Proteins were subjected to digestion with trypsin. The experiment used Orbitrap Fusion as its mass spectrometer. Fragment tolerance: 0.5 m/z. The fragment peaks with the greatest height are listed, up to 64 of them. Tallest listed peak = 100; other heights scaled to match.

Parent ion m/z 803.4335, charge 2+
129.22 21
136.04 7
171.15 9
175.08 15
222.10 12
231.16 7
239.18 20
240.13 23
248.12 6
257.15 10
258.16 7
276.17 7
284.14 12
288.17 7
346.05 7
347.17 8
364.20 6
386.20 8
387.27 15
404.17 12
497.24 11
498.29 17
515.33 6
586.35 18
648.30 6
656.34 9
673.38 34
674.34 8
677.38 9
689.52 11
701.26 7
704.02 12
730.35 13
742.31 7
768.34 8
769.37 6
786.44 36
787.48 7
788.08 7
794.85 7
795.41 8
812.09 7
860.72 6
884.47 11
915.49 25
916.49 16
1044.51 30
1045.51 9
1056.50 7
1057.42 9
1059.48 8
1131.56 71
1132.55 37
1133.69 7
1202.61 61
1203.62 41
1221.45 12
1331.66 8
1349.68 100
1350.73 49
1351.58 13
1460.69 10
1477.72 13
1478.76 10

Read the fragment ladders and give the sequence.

The neutral mass is 1604.852 Da for the 2+ precursor at m/z 803.4335.

Stepping through the y ions from the C-terminus, beginning from water plus a proton (19.018):
y1 175.08: +156.06 = R
y2 288.17: +113.09 = L/I
y3 387.27: +99.10 = V
y4 515.33: +128.06 = K/Q
y5 586.35: +71.02 = A
y6 673.38: +87.03 = S
y7 786.44: +113.06 = L/I
y8 915.49: +129.05 = E
y9 1044.51: +129.02 = E
y10 1131.56: +87.05 = S
y11 1202.61: +71.05 = A
y12 1349.68: +147.07 = F
y13 1477.72: +128.04 = K/Q
Final y -> MH+: 128.14 = K/Q

Starting from a proton (1.007), the b series reads from the N-terminus:
b2 257.15: +256.14 = maybe K/Q + K/Q
b3 404.17: +147.02 = F

matched_peptide = KQFASEEISAQVLR; calculated_mass = 1604.852 Da. Caveat: nothing in these steps tells L from I or K from Q.

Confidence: very high, 99%
Fragment assignments:
y1 175.08
b2-H2O 239.18
b2-NH3 240.13
b2 257.15
y2 288.17
b3-H2O 386.20
y3 387.27
b3 404.17
y4-H2O 497.24
y4-NH3 498.29
y4 515.33
y5 586.35
y6-NH3 656.34
y6 673.38
y13-H2O++ 730.35
y7 786.44
y7 isotope 787.48
y8 915.49
y8 isotope 916.49
y9 1044.51
y9 isotope 1045.51
y10 1131.56
y10 isotope 1132.55
y11 1202.61
y11 isotope 1203.62
y12-H2O 1331.66
y12 1349.68
y12 isotope 1350.73
y13-NH3 1460.69
y13 1477.72
y13 isotope 1478.76